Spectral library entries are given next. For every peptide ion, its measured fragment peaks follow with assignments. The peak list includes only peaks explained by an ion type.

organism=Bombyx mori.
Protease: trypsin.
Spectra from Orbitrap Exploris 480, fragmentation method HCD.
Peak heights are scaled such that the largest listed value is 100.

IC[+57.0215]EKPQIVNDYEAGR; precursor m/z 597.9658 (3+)
- 175.122/25 <y1+>
- 274.123/11 <b2+>
- 303.179/17 <y3+>
- 339.207/10 <int(PQI)>
- 432.223/13 <y4+>
- 595.283/100 <y5+>
- 631.318/11 <y11++>
- 695.369/10 <y12++>
- 710.316/20 <y6+>
- 728.379/11 <a6+>
- 756.377/17 <b6+>
- 824.360/56 <y7+>
- 869.464/14 <b7+>
- 923.430/26 <y8+>
- 1036.520/11 <y9+>
- 1261.630/35 <y11+>
Certainty: almost certain, 99%

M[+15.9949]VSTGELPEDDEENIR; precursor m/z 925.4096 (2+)
- 175.120/13 <y1+>
- 219.118/45 <a2+>
- 247.113/27 <b2+>
- 334.146/11 <b3+>
- 342.132/11 <int(PED)>
- 514.259/34 <y4-NH3+>
- 550.232/31 <y9-NH3++>
- 621.264/11 <b6+>
- 660.336/9 <y5+>
- 670.801/7 <y11-H2O++>
- 775.364/10 <y6+>
- 1099.454/16 <y9-NH3+>
- 1116.488/100 <y9+>
- 1229.568/18 <y10+>
- 1340.597/34 <y11-H2O+>
- 1415.646/18 <y12+>
- 1516.690/12 <y13+>
- 1603.715/17 <y14+>
Certainty: highly likely, 90%